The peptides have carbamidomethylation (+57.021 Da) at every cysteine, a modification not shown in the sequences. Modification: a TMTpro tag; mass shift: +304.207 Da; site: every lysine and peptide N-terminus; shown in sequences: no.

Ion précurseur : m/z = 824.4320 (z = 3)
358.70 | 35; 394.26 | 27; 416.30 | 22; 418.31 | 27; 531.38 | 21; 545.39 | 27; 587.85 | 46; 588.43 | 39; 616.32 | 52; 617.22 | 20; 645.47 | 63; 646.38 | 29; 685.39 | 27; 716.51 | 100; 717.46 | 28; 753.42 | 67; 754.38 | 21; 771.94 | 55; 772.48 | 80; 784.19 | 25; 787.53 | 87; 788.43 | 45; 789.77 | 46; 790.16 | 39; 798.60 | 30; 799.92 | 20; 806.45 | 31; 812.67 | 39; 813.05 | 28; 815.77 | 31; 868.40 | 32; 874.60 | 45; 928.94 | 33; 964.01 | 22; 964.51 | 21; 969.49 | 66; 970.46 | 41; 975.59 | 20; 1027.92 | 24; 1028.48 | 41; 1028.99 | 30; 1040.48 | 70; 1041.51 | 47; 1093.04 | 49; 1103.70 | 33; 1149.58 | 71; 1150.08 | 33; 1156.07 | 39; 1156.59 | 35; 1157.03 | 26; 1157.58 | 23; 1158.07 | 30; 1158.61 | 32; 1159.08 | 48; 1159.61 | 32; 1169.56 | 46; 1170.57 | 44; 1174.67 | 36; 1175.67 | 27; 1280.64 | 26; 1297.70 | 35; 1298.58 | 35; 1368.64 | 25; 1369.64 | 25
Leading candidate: LLNAASTQAQEATDHAEQLR
Reliability: 99%
Elemental formula: C97[13C]7H172N30[15N]2O37 | Share of listed intensity explained: 59% | Backbone bonds with an ion: 18 of 19 | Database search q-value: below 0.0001 | Neutral mass: 2470.274 Da
Interpreted peaks: 716.51: b4+ or b11++ | 787.53: b5+ | 1149.58: b19++ | 1040.48: y9+ | 753.42: y6+ | 969.49: y8+ | 645.47: b3+ | 616.32: y5+ | 1093.04: b18++ | 1041.51: y9+ iso1 | 1169.56: y10+ | 874.60: b6+ | 788.43: b5+ iso1 | 1028.48: b17++ | 970.46: y8+ iso1 | 1174.67: b9+ | 1298.58: y11+ iso1 | 1297.70: y11+ | 928.94: b15++ | 1103.70: b8+ | 868.40: y7+ | 646.38: b3+ iso1 | 394.26: b5++ | 545.39: y4+ | 1175.67: b9+ iso1 | 418.31: b1+ | 1280.64: y11-NH3+ | 1369.64: y12+ iso1 | 1368.64: y12+ | 1027.92: y19++ | 964.01: b16++ | 416.30: y3+ | 531.38: b2+ | 754.38: y6+ iso1 | 975.59: b7+ | 617.22: y5+ iso1

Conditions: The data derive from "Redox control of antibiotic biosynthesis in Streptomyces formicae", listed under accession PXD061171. Organism of origin: Streptomyces formicae. Sample details: material: whole-cell biomass; medium: SFM agar; time: 5 days growth. The enzyme used for digestion was trypsin. Spectra were acquired by CID fragmentation; the instrument was Orbitrap Eclipse. Fragment tolerance: 0.5 m/z.